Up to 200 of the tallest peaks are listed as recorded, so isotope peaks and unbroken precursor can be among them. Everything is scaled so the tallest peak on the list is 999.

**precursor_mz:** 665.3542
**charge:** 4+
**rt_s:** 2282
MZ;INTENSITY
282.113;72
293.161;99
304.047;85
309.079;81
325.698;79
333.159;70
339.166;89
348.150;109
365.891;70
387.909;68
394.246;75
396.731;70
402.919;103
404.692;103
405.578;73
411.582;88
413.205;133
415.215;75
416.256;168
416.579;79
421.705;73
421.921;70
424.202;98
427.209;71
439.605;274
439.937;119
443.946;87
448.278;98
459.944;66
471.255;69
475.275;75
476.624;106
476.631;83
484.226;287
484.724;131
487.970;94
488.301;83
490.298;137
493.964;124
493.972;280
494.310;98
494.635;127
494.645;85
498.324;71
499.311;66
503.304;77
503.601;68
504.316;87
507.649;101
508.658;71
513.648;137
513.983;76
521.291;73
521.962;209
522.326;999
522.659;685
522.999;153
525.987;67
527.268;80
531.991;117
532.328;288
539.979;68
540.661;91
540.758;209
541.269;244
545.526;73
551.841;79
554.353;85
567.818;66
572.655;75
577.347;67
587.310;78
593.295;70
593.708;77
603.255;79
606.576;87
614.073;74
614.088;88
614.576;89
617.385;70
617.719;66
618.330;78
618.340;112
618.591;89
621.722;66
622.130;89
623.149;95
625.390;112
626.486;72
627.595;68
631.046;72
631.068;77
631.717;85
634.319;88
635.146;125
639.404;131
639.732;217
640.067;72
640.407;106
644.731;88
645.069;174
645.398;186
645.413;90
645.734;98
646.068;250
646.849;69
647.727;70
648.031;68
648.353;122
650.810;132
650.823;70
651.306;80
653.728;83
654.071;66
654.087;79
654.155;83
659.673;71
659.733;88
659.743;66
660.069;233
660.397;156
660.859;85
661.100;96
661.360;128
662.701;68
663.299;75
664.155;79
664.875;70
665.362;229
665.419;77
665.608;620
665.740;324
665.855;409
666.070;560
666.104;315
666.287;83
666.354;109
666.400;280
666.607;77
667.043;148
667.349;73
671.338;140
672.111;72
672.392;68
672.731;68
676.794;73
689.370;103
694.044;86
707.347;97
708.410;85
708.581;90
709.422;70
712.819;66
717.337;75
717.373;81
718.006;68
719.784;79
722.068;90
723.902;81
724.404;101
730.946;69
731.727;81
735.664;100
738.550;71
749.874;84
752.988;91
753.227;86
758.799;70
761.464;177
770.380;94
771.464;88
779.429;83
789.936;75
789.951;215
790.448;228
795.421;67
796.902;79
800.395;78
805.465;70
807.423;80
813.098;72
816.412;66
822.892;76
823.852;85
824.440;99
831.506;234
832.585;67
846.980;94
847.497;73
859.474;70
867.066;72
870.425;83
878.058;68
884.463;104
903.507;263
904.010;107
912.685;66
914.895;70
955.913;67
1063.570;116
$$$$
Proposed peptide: STHYNLHNLYGLTEAIASSRALVK (90%)
PTMs: none
Molecular formula: C118H188N34O36
Theoretical neutral mass: 2657.3925 Da
Error: -1.8 ppm
Source protein: Lysosomal alpha-glucosidase (Gaa, P70699)
Protein positions: 566-589
Neutral mass: 2657.388 Da
Residues the ladder does not order: S1-T2, H3-N5, T13-I16, A17-K24
Fragment matches:
mz,ion
416.256,y8++
427.209,b7++
484.226,b8++
484.724,b8++ iso1
499.311,y10-H2O++
540.758,b9++
603.255,b5
618.340,y22++++
618.591,y22++++ iso1
648.353,y18+++
650.810,b11++
660.859,parent-H2O++++
661.100,parent-NH3++++
707.347,b12++
708.410,y14++
789.951,y15++
790.448,y15++ iso1
831.506,y8
903.507,y17++
904.010,y17++ iso1

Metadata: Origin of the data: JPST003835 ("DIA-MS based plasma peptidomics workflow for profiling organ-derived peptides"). Sample from Mus musculus. Experimental condition: material: muscle; extract: endogenous peptide extract. The peptides were analyzed without enzymatic digestion. MS used: timsTOF HT.